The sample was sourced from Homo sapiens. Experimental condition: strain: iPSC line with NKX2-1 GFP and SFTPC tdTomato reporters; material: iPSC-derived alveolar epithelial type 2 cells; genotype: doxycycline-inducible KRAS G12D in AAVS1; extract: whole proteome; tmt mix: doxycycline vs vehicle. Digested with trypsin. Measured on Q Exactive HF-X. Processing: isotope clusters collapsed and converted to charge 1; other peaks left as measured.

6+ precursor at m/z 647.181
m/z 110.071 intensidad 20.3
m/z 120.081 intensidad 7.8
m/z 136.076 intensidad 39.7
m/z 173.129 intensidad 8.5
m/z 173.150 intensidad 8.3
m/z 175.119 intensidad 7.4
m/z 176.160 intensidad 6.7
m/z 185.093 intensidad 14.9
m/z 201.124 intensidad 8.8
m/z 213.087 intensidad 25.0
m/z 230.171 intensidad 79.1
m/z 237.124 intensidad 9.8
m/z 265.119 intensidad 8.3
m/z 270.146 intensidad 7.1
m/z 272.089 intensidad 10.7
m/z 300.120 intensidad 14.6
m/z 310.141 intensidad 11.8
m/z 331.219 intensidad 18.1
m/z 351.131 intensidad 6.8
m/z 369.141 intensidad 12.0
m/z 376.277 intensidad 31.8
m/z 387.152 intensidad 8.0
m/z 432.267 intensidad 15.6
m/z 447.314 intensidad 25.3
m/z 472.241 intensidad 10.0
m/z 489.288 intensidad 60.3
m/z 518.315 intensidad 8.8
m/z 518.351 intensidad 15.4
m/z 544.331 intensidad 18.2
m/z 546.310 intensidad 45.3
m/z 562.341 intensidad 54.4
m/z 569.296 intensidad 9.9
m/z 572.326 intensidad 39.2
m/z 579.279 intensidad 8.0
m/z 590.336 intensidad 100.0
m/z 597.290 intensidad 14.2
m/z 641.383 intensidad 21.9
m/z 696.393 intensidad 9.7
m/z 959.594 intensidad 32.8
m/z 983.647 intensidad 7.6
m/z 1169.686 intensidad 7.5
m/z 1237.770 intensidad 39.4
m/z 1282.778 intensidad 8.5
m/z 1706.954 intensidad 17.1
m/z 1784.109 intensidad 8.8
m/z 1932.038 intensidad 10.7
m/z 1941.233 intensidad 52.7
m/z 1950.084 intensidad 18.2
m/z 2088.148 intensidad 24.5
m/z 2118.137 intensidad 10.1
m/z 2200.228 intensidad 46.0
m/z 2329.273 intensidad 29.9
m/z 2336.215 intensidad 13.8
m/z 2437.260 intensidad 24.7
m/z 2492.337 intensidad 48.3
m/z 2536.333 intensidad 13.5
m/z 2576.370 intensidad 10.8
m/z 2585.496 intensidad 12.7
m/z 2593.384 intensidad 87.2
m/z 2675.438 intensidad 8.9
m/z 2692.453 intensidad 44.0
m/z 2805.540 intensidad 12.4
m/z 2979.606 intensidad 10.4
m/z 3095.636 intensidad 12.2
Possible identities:
1. (tmt)-TTGTPPDSSLVTYELHSRPEQDK(tmt)FSQAAK(tmt) (secure, 99%)
PTMs: a TMT 6/10/11-plex tag on the N-terminus, a TMT 6/10/11-plex tag on K23 and a TMT 6/10/11-plex tag on K29
Chemical formula: C162[13C]12H276N41[15N]3O55
Theoretical neutral mass: 3877.0466 Da
Share of listed intensity explained: 71%
Cleavages seen: 18 of 28
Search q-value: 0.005
From protein: Dynactin subunit 2 (DCTN2, Q13561)
Protein's organism: Homo sapiens
Stretches of unproven order: P5-D7, S17-R18, P19-D22, K23-Q26
Peak identities:
m/z 110.071 intensidad 20.3 <immonium H>
m/z 120.081 intensidad 7.8 <immonium F>
m/z 136.076 intensidad 39.7 <immonium Y>
m/z 173.129 intensidad 8.5 <int. SL-CO>
m/z 173.150 intensidad 8.3 <unknown>
m/z 175.119 intensidad 7.4 <unknown>
m/z 176.160 intensidad 6.7 <unknown>
m/z 185.093 intensidad 14.9 <int. PD-CO>
m/z 201.124 intensidad 8.8 <int. SL>
m/z 213.087 intensidad 25.0 <int. PD>
m/z 230.171 intensidad 79.1 <whole tag>
m/z 237.124 intensidad 9.8 <int. TY-CO>
m/z 265.119 intensidad 8.3 <int. TY>
m/z 270.146 intensidad 7.1 <unknown>
m/z 272.089 intensidad 10.7 <unknown>
m/z 300.120 intensidad 14.6 <int. PDS>
m/z 310.141 intensidad 11.8 <int. PPD>
m/z 331.219 intensidad 18.1 <b1>
m/z 351.131 intensidad 6.8 <unknown>
m/z 369.141 intensidad 12.0 <unknown>
m/z 376.277 intensidad 31.8 <y1>
m/z 387.152 intensidad 8.0 <int. PDSS>
m/z 432.267 intensidad 15.6 <b2>
m/z 447.314 intensidad 25.3 <y2>
m/z 472.241 intensidad 10.0 <unknown>
m/z 489.288 intensidad 60.3 <b3>
m/z 518.315 intensidad 8.8 <unknown>
m/z 518.351 intensidad 15.4 <y3>
m/z 544.331 intensidad 18.2 <unknown>
m/z 546.310 intensidad 45.3 <unknown>
m/z 562.341 intensidad 54.4 <a4>
m/z 569.296 intensidad 9.9 <unknown>
m/z 572.326 intensidad 39.2 <b4-H2O>
m/z 579.279 intensidad 8.0 <unknown>
m/z 590.336 intensidad 100.0 <b4>
m/z 597.290 intensidad 14.2 <int. PPDSSL>
m/z 641.383 intensidad 21.9 <unknown>
m/z 696.393 intensidad 9.7 <y14³⁺>
m/z 959.594 intensidad 32.8 <unknown>
m/z 983.647 intensidad 7.6 <unknown>
m/z 1169.686 intensidad 7.5 <unknown>
m/z 1237.770 intensidad 39.4 <y7>
m/z 1282.778 intensidad 8.5 <unknown>
m/z 1706.954 intensidad 17.1 <y11>
m/z 1784.109 intensidad 8.8 <unknown>
m/z 1932.038 intensidad 10.7 <unknown>
m/z 1941.233 intensidad 52.7 <unknown>
m/z 1950.084 intensidad 18.2 <y13>
m/z 2088.148 intensidad 24.5 <unknown>
m/z 2118.137 intensidad 10.1 <unknown>
m/z 2200.228 intensidad 46.0 <y15>
m/z 2329.273 intensidad 29.9 <y16>
m/z 2336.215 intensidad 13.8 <unknown>
m/z 2437.260 intensidad 24.7 <unknown>
m/z 2492.337 intensidad 48.3 <y17>
m/z 2536.333 intensidad 13.5 <unknown>
m/z 2576.370 intensidad 10.8 <y18-NH3>
m/z 2585.496 intensidad 12.7 <unknown>
m/z 2593.384 intensidad 87.2 <y18>
m/z 2675.438 intensidad 8.9 <y19-NH3>
m/z 2692.453 intensidad 44.0 <y19>
m/z 2805.540 intensidad 12.4 <y20>
m/z 2979.606 intensidad 10.4 <y22>
m/z 3095.636 intensidad 12.2 <unknown>